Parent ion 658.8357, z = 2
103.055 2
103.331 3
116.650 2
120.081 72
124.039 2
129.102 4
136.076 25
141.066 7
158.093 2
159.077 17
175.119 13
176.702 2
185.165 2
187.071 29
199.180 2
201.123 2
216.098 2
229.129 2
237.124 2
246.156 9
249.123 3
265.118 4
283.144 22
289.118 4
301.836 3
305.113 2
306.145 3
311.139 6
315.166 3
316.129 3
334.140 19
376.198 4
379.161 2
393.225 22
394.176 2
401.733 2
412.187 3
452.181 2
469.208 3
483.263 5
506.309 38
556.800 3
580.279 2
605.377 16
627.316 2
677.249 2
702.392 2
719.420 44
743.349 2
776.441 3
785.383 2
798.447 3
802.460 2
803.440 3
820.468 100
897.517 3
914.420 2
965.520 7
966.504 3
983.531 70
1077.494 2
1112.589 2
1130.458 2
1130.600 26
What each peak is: y1 = 175.12; y2 = 246.16; y3 = 393.23; y4 = 506.31; y5 = 605.38; y6 = 719.42; y7 = 820.47; y8 = 983.53; y9 = 1130.60; b2 = 187.07; b3 = 334.14; y1-NH3 = 158.09; y2-NH3 = 229.13; y3-NH3 = 376.20; y6-NH3 = 702.39; y7-H2O = 802.46; y7-NH3 = 803.44; y7-H2O²⁺ = 401.73; y8-H2O = 965.52; y8-NH3 = 966.50; y8-H2O²⁺ = 483.26; y9-H2O = 1112.59; y9-H2O²⁺ = 556.80; b3-H2O = 316.13; a2 = 159.08; a3 = 306.15; internal TN = 216.10; internal YT-CO = 237.12; internal YT = 265.12; internal FY-CO = 283.14; internal FY = 311.14; internal TNV = 315.17; internal YTN = 379.16; internal FYT-H2O = 394.18; internal FYT = 412.19; imm. F = 120.08; imm. Y = 136.08
Interpretation: GEFYTNVLFAR - 99%
PTMs: none
Monoisotopic mass: 1315.6561 Da
Precursor error: +0.6 ppm
Intensity explained: 90%
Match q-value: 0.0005

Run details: The sample derives from Stylophora pistillata. Recorded for this sample: material: skeleton (cleaned skeletal powder); treatment: BS3 cross-linking; extract: EDTA-soluble skeletal organic matrix. Digestion enzyme: trypsin. Analysis was carried out on Q Exactive HF.